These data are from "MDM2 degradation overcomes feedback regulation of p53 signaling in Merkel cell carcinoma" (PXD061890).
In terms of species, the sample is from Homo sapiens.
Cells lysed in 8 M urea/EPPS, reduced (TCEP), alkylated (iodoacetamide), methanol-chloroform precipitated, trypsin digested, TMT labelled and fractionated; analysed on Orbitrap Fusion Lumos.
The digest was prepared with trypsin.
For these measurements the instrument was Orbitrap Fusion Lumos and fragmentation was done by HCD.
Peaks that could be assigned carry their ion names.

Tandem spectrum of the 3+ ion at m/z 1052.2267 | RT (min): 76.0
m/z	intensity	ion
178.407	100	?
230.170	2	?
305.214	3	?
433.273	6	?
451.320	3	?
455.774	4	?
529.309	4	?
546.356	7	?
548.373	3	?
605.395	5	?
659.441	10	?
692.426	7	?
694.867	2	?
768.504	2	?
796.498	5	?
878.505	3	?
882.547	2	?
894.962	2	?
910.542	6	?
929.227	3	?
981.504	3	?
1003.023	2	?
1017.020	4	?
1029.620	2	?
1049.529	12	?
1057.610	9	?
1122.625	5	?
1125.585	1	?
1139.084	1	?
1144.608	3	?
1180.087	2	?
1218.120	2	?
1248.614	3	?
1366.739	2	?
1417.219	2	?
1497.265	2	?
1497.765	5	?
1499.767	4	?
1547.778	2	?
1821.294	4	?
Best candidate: no reliable match